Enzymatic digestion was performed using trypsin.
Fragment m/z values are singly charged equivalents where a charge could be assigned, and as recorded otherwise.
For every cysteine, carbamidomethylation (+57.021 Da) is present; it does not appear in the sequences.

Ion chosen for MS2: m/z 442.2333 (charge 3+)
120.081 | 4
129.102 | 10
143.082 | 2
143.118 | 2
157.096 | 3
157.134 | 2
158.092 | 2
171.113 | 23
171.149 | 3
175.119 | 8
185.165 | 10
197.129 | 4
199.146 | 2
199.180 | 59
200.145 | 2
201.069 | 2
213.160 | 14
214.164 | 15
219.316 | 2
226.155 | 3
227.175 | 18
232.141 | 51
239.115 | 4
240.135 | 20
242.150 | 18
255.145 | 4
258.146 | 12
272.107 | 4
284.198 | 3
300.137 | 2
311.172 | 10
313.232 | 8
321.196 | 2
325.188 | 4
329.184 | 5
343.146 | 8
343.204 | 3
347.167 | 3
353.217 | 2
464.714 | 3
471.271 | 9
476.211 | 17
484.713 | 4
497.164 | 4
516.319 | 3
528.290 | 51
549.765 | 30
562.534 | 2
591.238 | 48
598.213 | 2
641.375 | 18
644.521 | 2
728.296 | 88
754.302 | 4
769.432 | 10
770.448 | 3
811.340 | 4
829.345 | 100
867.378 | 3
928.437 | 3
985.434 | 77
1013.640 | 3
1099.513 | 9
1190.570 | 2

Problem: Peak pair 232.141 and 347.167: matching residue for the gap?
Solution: Peak-to-peak difference 115.026; matches aspartate (D), residue mass 115.027.

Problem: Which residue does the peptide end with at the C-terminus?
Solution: Arginine, symbol R.

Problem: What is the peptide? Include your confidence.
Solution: LLLGVTHDEDGR
Conf.: 99%
Next best: -

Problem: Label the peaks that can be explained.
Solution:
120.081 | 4 ?
129.102 | 10 int GV-CO
143.082 | 2 ?
143.118 | 2 int LG-CO
157.096 | 3 int GV
157.134 | 2 ?
158.092 | 2 y1-NH3
171.113 | 23 int LG
171.149 | 3 ?
175.119 | 8 y1
185.165 | 10 ?
197.129 | 4 ?
199.146 | 2 ?
199.180 | 59 a2
200.145 | 2 ?
201.069 | 2 ?
213.160 | 14 ?
214.164 | 15 ?
219.316 | 2 ?
226.155 | 3 ?
227.175 | 18 b2
232.141 | 51 y2
239.115 | 4 int TH
240.135 | 20 int GVT-H2O
242.150 | 18 ?
255.145 | 4 ?
258.146 | 12 int GVT
272.107 | 4 ?
284.198 | 3 int LLG
300.137 | 2 ?
311.172 | 10 ?
313.232 | 8 ?
321.196 | 2 ?
325.188 | 4 ?
329.184 | 5 ?
343.146 | 8 ?
343.204 | 3 ?
347.167 | 3 y3
353.217 | 2 ?
464.714 | 3 y8++
471.271 | 9 ?
476.211 | 17 y4
484.713 | 4 ?
497.164 | 4 int HDED
516.319 | 3 ?
528.290 | 51 ?
549.765 | 30 y10++
562.534 | 2 ?
591.238 | 48 y5
598.213 | 2 ?
641.375 | 18 ?
644.521 | 2 ?
728.296 | 88 y6
754.302 | 4 ?
769.432 | 10 ?
770.448 | 3 ?
811.340 | 4 y7-H2O
829.345 | 100 y7
867.378 | 3 ?
928.437 | 3 ?
985.434 | 77 y9
1013.640 | 3 ?
1099.513 | 9 ?
1190.570 | 2 ?

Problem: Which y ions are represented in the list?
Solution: y1, y2, y3, y4, y5, y6, y7, y8, y9 and y10.

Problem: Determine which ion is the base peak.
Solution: m/z 829.345 is identified as y7, representing the last 7 residues (THDEDGR), charge 1+.

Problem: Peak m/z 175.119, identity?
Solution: At m/z 175.119 the ion is y1, which denotes the last residue (R), charge 1+.